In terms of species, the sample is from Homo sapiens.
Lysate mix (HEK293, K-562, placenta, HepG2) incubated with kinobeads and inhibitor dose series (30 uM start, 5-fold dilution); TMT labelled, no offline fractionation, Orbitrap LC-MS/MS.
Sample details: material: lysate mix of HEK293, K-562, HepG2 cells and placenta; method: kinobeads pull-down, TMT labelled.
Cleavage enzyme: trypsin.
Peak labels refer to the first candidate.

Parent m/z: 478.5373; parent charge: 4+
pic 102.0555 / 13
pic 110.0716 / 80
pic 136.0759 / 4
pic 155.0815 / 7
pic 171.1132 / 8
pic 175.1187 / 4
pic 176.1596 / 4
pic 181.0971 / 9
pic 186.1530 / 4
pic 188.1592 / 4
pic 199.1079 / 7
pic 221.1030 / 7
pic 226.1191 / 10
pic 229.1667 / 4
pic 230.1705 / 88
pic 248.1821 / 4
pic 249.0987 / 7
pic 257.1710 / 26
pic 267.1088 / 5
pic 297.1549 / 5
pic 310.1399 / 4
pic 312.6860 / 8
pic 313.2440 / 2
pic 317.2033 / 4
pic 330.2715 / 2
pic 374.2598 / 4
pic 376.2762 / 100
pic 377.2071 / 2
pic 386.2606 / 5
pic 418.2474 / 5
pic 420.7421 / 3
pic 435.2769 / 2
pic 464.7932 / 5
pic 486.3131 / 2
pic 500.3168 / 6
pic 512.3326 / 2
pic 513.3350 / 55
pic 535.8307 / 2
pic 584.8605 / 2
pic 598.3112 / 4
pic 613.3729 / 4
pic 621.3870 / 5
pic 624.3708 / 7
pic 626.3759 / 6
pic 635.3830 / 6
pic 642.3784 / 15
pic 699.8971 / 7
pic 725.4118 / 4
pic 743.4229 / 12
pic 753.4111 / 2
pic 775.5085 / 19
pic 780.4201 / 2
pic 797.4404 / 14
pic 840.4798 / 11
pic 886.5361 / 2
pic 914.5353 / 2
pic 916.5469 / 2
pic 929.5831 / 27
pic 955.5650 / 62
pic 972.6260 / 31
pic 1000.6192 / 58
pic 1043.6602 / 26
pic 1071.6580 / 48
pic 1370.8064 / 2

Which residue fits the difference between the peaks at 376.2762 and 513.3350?
For a gap of 137.0588, the match is histidine (H), with residue mass 137.0589.

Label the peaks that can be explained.
- immonium E, 102.0555
- immonium H, 110.0716
- internal PG, 155.0815
- internal PT-CO, 171.1132
- internal PT-H2O, 181.0971
- internal PT, 199.1079
- internal PGA, 226.1191
- intact tag, 230.1705
- internal EH-H2O, 249.0987
- y2²⁺, 257.1710
- internal EH, 267.1088
- internal PGAA, 297.1549
- y3-H2O²⁺, 312.6860
- b1, 317.2033
- y1, 376.2762
- b2, 418.2474
- y5²⁺, 420.7421
- y2, 513.3350
- b8²⁺, 584.8605
- y3-H2O, 624.3708
- b9-H2O²⁺, 626.3759
- b9²⁺, 635.3830
- y3, 642.3784
- b10²⁺, 699.8971
- y4-H2O, 725.4118
- y4, 743.4229
- b3, 775.5085
- y5, 840.4798
- b5, 929.5831
- a6, 972.6260
- b6, 1000.6192
- a7, 1043.6602
- b7, 1071.6580

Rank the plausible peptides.
* (+229.16)-STK(+229.16)PGAAPTEHK(+229.16) - firm, 99%

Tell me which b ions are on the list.
b1, b2, b3, b5, b6, b7, b8, b9 and b10.